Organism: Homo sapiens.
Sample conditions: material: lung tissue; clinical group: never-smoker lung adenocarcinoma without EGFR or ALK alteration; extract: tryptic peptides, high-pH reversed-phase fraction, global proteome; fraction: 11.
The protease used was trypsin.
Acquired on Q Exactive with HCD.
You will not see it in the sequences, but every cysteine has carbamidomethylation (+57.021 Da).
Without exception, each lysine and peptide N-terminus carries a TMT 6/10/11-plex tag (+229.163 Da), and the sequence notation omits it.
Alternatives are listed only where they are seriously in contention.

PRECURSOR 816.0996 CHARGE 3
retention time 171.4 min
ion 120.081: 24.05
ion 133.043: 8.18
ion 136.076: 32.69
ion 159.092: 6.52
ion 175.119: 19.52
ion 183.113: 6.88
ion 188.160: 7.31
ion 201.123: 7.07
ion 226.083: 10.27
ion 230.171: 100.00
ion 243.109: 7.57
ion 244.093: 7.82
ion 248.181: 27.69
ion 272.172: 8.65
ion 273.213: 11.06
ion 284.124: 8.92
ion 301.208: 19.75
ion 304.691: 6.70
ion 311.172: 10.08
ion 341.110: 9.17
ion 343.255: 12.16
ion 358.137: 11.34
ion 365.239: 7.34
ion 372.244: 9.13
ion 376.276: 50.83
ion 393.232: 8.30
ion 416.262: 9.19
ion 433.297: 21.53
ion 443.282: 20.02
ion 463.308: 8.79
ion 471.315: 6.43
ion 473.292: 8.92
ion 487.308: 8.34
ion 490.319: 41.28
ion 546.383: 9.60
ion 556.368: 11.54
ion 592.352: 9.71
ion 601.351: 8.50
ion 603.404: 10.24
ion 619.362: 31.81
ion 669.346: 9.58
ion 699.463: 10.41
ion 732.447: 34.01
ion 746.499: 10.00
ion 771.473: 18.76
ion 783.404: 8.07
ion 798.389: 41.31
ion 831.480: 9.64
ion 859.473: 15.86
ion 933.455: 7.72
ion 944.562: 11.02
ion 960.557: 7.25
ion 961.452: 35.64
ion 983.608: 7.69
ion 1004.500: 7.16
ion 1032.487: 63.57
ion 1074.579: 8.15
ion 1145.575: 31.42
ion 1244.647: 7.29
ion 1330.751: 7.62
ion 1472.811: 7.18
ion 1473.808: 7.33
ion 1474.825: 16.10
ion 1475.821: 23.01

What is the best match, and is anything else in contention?
YFEEYALVNQDILENK
Confidence in the match: confident, 99%

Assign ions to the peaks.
[(376.276, "y(1)"), (490.319, "y(2)"), (619.362, "y(3)"), (732.447, "y(4)"), (960.557, "y(6)"), (393.232, "b(1)"), (669.346, "b(3)"), (798.389, "b(4)"), (961.452, "b(5)"), (1032.487, "b(6)"), (1145.575, "b(7)"), (1244.647, "b(8)"), (473.292, "y(2)-17"), (601.351, "y(3)-18"), (365.239, "a(1)"), (933.455, "a(5)"), (1004.500, "a(6)"), (243.109, "int NQ"), (244.093, "int QD"), (358.137, "int NQD"), (120.081, "imm. F"), (136.076, "imm. Y"), (230.171, "intact tag")]